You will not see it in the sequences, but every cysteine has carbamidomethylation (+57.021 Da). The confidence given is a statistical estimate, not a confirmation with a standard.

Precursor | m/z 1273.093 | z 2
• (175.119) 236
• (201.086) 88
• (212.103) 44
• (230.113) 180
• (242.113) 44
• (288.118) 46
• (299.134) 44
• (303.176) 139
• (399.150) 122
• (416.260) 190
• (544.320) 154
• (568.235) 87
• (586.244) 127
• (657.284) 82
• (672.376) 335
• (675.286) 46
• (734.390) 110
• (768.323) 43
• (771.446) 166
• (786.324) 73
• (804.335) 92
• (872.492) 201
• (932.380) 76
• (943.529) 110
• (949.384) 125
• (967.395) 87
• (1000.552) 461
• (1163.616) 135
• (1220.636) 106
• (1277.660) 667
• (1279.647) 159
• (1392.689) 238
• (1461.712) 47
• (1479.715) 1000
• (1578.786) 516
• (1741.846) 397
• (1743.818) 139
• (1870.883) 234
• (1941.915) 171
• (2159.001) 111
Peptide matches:
- ASTQSEAEYVSDGGYGATVQQLQR 99%
Explained intensity: 88%; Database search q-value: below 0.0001; From protein: DUF924 domain-containing protein (SPO2224, Q5LRA5); Protein's organism: Ruegeria pomeroyi; Order not shown by the fragments: A1-E6
Explained peaks: y1 at 175.119 | internal EA at 201.086 | internal TQ-H2O at 212.103 | internal TQ at 230.113 | b3-H2O at 242.113 | internal SEA at 288.118 | y2 at 303.176 | y3 at 416.260 | y4 at 544.320 | b6-H2O at 586.244 | b7-H2O at 657.284 | y5 at 672.376 | b7 at 675.286 | y6 at 771.446 | b8-H2O at 786.324 | b8 at 804.335 | y7 at 872.492 | y8 at 943.529 | b9-H2O at 949.384 | b9 at 967.395 | y9 at 1000.552 | y10 at 1163.616 | y11 at 1220.636 | y12 at 1277.660 | y13 at 1392.689 | y14-H2O at 1461.712 | y14 at 1479.715 | y15 at 1578.786 | y16 at 1741.846 | y17 at 1870.883 | y18 at 1941.915

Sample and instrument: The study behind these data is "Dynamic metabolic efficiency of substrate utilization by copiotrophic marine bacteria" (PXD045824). Species listed for the study: Alteromonas macleodii and Ruegeria pomeroyi DSS-3. Experimental condition: strain: DSS-3; material: cells; medium: acetate. Peptides were generated by digestion with trypsin. MS/MS acquired on Orbitrap Fusion.